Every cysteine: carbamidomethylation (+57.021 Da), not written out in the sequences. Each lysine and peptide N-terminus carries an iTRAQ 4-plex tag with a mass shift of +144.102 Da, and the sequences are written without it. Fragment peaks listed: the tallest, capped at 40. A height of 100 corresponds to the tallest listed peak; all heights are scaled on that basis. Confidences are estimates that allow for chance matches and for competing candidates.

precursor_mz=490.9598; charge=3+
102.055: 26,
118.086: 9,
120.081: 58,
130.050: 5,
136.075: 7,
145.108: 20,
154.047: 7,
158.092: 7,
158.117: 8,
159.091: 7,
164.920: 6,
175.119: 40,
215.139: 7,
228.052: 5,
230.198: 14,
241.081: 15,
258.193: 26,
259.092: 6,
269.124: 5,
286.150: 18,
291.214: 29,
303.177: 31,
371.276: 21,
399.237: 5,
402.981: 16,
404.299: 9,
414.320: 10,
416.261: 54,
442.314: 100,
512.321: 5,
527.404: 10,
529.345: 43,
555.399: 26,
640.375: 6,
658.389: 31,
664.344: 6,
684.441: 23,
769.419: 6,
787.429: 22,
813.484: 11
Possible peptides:
#1 LLAIEEELIQR, 99%
Molecular formula: C63[13C]3H115N16[15N]O20
Theoretical neutral mass: 1469.8575 Da
Bond coverage: 10 of 10
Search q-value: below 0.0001
Fragment ions:
102.055	imm E
145.108	intact tag
158.092	y1-NH3+
175.119	y1+
230.198	a1+
241.081	internal EE-H2O
258.193	b1+
259.092	internal EE
286.150	y2-NH3+
303.177	y2+
371.276	b2+
399.237	y3-NH3+
414.320	a3+
416.261	y3+
442.314	b3+
512.321	y4-NH3+
527.404	a4+
529.345	y4+
555.399	b4+
640.375	y5-H2O+
658.389	y5+
684.441	b5+
769.419	y6-H2O+
787.429	y6+
813.484	b6+

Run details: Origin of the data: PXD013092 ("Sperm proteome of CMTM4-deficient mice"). The sample material stems from Mus musculus. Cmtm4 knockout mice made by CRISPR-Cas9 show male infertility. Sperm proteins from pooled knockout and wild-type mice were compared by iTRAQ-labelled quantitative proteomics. Sample details: material: sperm; itraq mix: Cmtm4 knockout and wild type. The enzyme used for digestion was trypsin. Instrument used: Q Exactive.